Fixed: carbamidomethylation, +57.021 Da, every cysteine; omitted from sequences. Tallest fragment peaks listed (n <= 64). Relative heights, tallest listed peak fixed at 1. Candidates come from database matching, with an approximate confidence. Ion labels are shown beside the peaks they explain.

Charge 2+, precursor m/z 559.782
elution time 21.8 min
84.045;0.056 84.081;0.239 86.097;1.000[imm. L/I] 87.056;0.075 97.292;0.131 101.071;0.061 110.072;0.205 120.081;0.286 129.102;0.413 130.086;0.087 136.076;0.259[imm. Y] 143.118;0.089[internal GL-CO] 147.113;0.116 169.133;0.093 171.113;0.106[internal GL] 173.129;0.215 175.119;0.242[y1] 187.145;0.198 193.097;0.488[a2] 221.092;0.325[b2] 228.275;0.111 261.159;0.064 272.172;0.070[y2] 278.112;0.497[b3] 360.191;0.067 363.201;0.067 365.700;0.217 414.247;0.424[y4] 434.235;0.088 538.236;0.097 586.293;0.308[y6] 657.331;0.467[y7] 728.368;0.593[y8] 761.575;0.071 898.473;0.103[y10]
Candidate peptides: {"GYGLAAGDAAPR": 0.99}
Chemical formula: C48H75N15O16; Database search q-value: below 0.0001; Species: Caulobacter vibrioides; Measured neutral mass: 1117.549 Da; Residues whose order the peaks leave open: G1-Y2, G7-D8

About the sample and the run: In terms of species, the sample is from Caulobacter vibrioides. Conditions of this sample: strain: NA1000 derivative; material: cells; extract: anti-FLAG co-immunoprecipitation after formaldehyde crosslinking. The peptides result from digestion with trypsin. Setup: Q Exactive Plus, HCD.